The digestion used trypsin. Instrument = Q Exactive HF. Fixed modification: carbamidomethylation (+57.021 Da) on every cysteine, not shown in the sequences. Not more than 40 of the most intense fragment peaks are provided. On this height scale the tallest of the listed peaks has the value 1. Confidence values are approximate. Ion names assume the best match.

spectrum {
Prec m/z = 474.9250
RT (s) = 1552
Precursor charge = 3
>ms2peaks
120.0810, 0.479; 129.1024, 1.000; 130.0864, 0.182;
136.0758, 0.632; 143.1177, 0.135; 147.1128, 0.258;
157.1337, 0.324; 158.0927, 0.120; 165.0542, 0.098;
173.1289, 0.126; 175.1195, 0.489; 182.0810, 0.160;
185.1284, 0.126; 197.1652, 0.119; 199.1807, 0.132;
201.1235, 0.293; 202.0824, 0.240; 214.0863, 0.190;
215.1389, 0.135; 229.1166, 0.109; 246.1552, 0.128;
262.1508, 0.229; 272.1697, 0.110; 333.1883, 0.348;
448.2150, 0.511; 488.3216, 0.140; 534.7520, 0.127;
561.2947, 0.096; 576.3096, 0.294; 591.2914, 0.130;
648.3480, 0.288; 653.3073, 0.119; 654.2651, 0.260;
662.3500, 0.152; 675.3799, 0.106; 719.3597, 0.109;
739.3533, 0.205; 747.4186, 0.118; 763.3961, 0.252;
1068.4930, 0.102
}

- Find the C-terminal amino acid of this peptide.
  Arginine (R).

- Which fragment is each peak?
  136.0758 = imm. Y, 158.0927 = y1-NH3, 175.1195 = y1, 333.1883 = y3, 448.2150 = y4, 534.7520 = y9 2+, 576.3096 = y5, 591.2914 = y10 2+, 675.3799 = y6, 1068.4930 = y9

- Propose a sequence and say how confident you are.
  KLIN[Deamidated]DYVKN[Deamidated]GTR (prob. 95%)

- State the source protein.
  Alpha-1-antichymotrypsin (SERPINA3, P01011), residues 178 to 189.

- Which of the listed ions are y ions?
  y1, y3, y4, y5, y6, y9 and y10.